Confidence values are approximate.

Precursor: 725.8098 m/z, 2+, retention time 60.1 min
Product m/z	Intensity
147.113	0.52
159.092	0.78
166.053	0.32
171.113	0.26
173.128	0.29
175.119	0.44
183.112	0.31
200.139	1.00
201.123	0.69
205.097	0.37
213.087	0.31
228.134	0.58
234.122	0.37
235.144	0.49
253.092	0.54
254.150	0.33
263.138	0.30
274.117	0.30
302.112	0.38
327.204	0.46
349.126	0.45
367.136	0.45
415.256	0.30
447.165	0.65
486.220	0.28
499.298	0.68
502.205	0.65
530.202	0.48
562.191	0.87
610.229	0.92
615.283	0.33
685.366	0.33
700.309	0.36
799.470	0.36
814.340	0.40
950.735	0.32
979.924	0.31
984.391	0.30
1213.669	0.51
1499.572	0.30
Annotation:
  253.092 b2 +HD
  367.136 b3 +N
  530.202 b4 +Y
  700.309 b6 +LG
  814.340 b7 +N
  349.126 b3-H2O
  502.205 a4
  159.092 immonium W
Peptide matches:
* HDNYLGNWGNFGG (70%)
* something unlisted (30%)
Neutral mass: 1449.605 Da

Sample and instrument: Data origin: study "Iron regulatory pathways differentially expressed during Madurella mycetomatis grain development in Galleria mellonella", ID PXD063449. The sample analysed here came from Madurella mycetomatis. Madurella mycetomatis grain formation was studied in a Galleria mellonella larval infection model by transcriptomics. Mycelia grown 7 days in iron-deplete medium, ground in liquid nitrogen, SDS lysis, FASP tryptic digest; 250 ng peptides on Dionex RSLCnano with Q Exactive, 2 h 13 min gradient, Top15 DDA; Proteome Discoverer search. Conditions of this sample: strain: MM55; material: mycelia; treatment: iron limitation; time: 7 days; medium: iron-deplete yeast nitrogen base with glucose and glutamine, pH 6.5; extract: SDS lysate, FASP tryptic digest. Digestion protease: trypsin. Instrument used: Q Exactive. Fragmentation used: HCD.